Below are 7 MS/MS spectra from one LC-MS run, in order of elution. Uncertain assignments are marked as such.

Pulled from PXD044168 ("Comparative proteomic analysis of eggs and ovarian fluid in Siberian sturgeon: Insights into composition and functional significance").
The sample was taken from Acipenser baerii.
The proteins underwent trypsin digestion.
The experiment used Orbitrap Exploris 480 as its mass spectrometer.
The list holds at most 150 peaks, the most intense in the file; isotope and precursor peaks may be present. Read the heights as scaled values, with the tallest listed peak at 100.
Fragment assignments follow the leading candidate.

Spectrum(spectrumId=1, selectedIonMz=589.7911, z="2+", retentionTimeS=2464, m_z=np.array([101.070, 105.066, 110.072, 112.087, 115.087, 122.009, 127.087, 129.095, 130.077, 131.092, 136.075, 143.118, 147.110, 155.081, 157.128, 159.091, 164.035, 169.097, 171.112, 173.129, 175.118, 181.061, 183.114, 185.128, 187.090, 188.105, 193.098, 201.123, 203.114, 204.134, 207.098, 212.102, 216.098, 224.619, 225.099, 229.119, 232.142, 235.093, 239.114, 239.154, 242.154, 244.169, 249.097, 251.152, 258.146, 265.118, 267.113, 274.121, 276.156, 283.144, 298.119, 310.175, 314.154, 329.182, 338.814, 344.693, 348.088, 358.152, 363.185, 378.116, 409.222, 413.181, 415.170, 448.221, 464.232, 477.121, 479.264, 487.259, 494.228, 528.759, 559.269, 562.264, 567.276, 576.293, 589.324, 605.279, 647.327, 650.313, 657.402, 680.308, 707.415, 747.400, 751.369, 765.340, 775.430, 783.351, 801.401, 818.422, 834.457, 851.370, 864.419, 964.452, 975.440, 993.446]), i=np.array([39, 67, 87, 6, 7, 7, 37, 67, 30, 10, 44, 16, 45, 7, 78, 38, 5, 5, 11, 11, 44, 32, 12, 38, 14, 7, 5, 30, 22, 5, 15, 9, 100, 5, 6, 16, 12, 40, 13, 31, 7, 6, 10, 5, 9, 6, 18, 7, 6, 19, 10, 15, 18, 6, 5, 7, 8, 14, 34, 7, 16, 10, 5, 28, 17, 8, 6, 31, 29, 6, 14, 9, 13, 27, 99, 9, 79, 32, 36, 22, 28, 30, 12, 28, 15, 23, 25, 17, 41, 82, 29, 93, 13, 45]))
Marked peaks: 993.45 [y8], 147.11 [y1], 185.13 [b2], 159.09 [imm W], 363.19 [y3], 650.31 [y5], 864.42 [y7], 765.34 [y6], 464.23 [y4], 975.44 [y8-H2O], 258.15 [y2-H2O], 276.16 [y2]
Candidates, best first: {"ALEVDWTSEK selected as M+1": "99%"}

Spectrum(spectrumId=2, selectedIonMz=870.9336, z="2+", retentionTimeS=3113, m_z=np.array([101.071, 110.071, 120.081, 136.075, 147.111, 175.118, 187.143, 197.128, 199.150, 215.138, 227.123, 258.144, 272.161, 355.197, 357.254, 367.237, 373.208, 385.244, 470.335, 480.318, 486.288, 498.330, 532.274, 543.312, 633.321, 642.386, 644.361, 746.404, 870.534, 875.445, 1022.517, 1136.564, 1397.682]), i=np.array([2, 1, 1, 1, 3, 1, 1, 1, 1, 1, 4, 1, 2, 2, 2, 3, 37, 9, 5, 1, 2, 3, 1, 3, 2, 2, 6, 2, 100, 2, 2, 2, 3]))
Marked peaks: 147.11 [y1], 1397.68 [y12], 101.07 [imm Q], 1136.56 [y9], 746.40 [y6], 633.32 [y5], 1022.52 [y8], 875.45 [y7], 120.08 [imm F], 532.27 [y4], 197.13 [b2-H2O], 258.14 [y2-NH3], 187.14 [a2], 215.14 [b2]
Candidates, best first: {"LTQGGFNFELTEQQK selected as M+1": "99%"}

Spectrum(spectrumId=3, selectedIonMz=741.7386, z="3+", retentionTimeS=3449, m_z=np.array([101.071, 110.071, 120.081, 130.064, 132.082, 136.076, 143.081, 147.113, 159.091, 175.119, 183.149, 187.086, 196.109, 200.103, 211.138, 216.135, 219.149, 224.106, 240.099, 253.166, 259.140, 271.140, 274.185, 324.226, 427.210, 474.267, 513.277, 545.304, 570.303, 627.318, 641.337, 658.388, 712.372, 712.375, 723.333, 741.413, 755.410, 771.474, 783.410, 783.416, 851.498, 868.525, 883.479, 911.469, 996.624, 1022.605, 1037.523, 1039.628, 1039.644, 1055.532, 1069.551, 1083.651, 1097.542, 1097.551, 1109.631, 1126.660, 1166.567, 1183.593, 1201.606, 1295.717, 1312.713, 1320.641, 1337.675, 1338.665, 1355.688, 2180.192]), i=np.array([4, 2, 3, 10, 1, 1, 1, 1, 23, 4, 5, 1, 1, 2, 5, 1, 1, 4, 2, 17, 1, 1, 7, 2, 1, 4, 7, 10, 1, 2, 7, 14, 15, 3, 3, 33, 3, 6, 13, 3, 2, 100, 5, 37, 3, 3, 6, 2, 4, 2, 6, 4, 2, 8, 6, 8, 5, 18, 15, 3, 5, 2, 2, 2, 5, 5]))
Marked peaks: 868.53 [y8], 911.47 [b9], 159.09 [imm W], 253.17 [b2-NH3], 658.39 [y6], 783.41 [b8], 545.30 [y5], 1126.66 [y10], 1097.55 [b10], 274.19 [y2], 641.34 [b6], 513.28 [b4], 771.47 [y7], 1109.63 [y10-NH3], 1069.55 [a10], 883.48 [a9], 1166.57 [b11-H2O], 1355.69 [b12], 175.12 [y1], 474.27 [y4], 101.07 [imm Q], 1022.61 [y9-NH3], 783.42 [b14(2+)], 712.38 [b7], 1295.72 [y11-NH3], 200.10 [internal-AQ], 851.50 [y8-NH3], 1338.67 [b12-NH3], 1337.68 [b12-H2O], 1039.63 [y9], 324.23 [internal-PLL], 570.30 [b5], 259.14 [internal-SK[+43.0058]], 271.14 [internal-AAQ], 143.08 [internal-AA]
Candidates, best first: {"RLQDGAAAQWSK[+43.0058]PLLAAEVR": "90%"}

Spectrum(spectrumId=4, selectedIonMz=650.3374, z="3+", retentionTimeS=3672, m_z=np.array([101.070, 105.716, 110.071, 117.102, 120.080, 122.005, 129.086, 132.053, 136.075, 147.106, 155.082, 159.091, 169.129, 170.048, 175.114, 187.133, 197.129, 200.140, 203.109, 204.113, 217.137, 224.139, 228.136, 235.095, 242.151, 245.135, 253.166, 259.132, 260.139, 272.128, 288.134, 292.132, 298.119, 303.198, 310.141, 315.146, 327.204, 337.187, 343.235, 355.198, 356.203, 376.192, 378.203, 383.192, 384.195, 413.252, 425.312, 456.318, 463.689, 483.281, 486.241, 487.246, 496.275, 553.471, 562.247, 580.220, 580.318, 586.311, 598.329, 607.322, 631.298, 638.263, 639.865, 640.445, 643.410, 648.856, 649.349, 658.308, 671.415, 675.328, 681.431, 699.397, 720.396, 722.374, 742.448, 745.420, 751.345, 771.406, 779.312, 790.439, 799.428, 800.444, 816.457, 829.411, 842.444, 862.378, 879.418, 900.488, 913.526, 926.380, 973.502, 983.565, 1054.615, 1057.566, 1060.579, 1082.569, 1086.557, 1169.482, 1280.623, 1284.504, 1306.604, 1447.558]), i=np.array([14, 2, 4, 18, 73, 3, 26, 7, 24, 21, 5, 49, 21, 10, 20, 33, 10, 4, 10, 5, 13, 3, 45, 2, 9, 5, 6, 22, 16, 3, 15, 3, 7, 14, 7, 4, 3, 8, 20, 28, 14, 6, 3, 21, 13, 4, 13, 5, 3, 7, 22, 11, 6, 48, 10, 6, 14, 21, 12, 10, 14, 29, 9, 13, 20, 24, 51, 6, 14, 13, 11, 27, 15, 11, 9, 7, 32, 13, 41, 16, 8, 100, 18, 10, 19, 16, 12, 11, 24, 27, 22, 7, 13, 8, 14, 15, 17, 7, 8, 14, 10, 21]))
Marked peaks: 120.08 [imm F], 343.24 [y3], 580.32 [y12-H2O(2+)], 671.42 [y6], 101.07 [imm Q], 631.30 [b12-NH3(2+)], 675.33 [b5], 562.25 [b4], 829.41 [b7], 242.15 [b2], 742.45 [y7], 658.31 [b5-NH3], 456.32 [y4], 413.25 [b3], 224.14 [b2-H2O], 327.20 [y6-H2O(2+)]
Candidates, best first: {"IQK[+43.0058]C[+45.9877]LPGFSSGASQLPVK": "40%"}

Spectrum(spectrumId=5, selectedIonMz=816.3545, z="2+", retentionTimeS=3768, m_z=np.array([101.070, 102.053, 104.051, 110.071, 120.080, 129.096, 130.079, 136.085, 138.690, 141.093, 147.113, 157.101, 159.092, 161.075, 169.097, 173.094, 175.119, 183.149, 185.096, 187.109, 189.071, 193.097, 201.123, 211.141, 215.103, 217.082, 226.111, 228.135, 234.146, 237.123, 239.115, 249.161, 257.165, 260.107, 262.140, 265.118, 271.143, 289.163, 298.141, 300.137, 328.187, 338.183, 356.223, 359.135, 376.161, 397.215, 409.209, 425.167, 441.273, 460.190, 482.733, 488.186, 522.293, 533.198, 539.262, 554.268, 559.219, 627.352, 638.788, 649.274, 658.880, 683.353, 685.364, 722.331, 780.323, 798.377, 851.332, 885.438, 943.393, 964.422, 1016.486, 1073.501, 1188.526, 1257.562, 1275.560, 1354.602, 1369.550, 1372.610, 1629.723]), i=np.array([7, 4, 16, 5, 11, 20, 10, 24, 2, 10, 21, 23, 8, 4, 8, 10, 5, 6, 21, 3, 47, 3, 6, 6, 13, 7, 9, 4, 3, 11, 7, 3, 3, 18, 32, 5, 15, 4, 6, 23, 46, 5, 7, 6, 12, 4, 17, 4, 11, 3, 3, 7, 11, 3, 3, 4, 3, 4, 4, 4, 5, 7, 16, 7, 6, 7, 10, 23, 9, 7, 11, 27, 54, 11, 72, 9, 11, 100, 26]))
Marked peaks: 1372.61 [y12], 1275.56 [y11], 1188.53 [y10], 189.07 [b2], 262.14 [y2], 1073.50 [y9], 885.44 [y7], 147.11 [y1], 260.11 [b3], 409.21 [y3], 104.05 [imm M], 120.08 [imm F], 522.29 [y4], 1016.49 [y8], 1354.60 [y12-H2O], 169.10 [internal-AP], 488.19 [internal-PSN[+0.9840]GM], 722.33 [y13(2+)], 161.08 [a2], 559.22 [b6]
Candidates, best first: {"MGAPSN[+0.9840]GMAEYLFDK": "99%"}

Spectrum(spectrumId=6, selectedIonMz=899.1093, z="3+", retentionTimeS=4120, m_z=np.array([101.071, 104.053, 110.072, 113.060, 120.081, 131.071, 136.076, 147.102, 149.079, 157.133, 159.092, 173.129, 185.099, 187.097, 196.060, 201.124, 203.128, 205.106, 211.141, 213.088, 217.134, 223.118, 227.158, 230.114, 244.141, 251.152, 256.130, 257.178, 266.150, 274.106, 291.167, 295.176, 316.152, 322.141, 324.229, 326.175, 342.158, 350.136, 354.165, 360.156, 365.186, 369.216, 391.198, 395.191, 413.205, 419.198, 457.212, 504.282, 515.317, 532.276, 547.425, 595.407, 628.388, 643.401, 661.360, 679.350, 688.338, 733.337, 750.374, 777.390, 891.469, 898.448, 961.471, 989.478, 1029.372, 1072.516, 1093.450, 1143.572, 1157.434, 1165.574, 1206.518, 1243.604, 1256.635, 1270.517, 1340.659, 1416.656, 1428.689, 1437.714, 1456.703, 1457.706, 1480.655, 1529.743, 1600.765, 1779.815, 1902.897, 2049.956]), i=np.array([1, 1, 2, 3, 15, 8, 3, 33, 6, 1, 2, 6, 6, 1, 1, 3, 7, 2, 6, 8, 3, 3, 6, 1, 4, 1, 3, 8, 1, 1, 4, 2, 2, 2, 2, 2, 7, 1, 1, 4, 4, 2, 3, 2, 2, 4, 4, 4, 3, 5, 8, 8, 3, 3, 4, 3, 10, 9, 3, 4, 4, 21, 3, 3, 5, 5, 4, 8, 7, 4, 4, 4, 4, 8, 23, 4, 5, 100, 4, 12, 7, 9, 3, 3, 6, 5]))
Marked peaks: 120.08 [imm F], 1529.74 [y14], 1143.57 [y10], 1902.90 [y19], 211.14 [b2], 2049.96 [y20], 1072.52 [y9], 1428.69 [y13], 532.28 [b5], 504.28 [a5], 365.19 [y3], 1165.57 [b12], 1256.64 [y11], 1600.77 [y15], 136.08 [imm Y], 110.07 [imm H], 369.22 [b4], 104.05 [imm M]
Candidates, best first: {"LPTGYLFGSSAATGDLADNHDILSMK selected as M+1": "90%"}

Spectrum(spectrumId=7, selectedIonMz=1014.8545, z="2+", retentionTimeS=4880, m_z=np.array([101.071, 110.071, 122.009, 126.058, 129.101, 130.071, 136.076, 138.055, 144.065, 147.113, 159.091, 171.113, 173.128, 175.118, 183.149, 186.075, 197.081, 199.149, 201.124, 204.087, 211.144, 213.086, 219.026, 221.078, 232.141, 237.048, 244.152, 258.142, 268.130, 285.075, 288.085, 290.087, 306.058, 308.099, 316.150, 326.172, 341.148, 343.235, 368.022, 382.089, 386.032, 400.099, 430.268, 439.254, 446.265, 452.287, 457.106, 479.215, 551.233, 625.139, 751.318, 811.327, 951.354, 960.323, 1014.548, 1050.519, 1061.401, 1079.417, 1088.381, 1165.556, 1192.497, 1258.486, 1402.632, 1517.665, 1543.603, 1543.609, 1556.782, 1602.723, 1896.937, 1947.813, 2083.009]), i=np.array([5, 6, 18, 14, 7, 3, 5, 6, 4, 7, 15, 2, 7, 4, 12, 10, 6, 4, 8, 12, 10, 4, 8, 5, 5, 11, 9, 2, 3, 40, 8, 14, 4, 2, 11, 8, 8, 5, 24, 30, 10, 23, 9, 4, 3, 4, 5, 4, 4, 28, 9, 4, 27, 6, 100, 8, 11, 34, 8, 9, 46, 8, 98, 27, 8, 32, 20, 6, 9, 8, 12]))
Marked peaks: 1543.61 [y14], 368.02 [b3-H2O], 122.01 [a1], 386.03 [b3], 219.03 [b2-H2O], 1088.38 [y9], 1258.49 [y11], 147.11 [y1], 960.32 [y8], 101.07 [imm Q], 811.33 [y7], 551.23 [y5]
Candidates, best first: {"C[+45.9877]SC[+45.9877]VPSTGLQC[+45.9877]MEASC[+45.9877]PK selected as M+1": "90%"}